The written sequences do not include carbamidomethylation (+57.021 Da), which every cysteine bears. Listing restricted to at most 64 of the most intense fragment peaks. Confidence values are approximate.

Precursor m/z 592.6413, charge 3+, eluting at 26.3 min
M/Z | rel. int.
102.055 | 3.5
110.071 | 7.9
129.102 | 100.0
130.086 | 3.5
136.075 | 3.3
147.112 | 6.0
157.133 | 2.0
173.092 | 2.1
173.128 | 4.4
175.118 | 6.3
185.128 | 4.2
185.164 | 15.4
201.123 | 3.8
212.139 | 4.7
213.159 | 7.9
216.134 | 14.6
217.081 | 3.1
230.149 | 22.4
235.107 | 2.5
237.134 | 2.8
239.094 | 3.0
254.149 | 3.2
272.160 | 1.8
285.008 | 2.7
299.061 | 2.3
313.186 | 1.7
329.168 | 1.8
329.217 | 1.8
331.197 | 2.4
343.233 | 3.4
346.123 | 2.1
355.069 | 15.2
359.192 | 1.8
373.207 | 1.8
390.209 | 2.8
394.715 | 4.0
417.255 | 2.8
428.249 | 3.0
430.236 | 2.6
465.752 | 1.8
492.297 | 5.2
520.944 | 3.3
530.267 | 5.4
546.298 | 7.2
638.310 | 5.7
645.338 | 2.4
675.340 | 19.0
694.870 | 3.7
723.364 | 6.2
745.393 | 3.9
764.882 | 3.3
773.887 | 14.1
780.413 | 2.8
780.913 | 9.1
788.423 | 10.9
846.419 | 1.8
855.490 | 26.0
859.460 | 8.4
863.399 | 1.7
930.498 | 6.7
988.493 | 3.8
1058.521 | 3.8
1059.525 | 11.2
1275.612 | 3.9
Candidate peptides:
1. TKTGISEEAAIEENKR - 0.99
PTMs: none; Elemental formula: C73H126N22O29; Monoisotopic mass: 1774.9061 Da; Precursor error: -2.3 ppm; Intensity explained: 34%; Backbone bonds with an ion: 11 of 15; Protein match: Telomere-associated protein RIF1 (RIF1, Q5UIP0); Location: 1933-1948; Species: Homo sapiens; Stretches of unproven order: T1-K2, G4-I5, S6-E7, N14-K15
Peak assignments:
E immonium: 102.055
y1: 175.118
b2-H2O: 212.139
b2: 230.149
TGI-H2O internal: 254.149
TGI internal: 272.160
b3-H2O: 313.186
y5-H2O++: 329.168
b3: 331.197
SEE internal: 346.123
b7++: 359.192
y6++: 394.715
y3: 417.255
y7++: 430.236
y8++: 465.752
y4: 546.298
y11++: 638.310
y5: 675.340
y13++: 723.364
y14-H2O++: 764.882
y14++: 773.887
y6: 788.423
b8: 846.419
y7: 859.460
y8: 930.498
b10: 988.493
y11: 1275.612

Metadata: organism=Homo sapiens. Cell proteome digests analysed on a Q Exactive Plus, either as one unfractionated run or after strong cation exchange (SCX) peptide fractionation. Recorded for this sample: method: strong cation exchange fractionation; extract: strong cation exchange peptide fraction; fraction: SCX fraction X. The protease used was trypsin. The fragments were produced by HCD.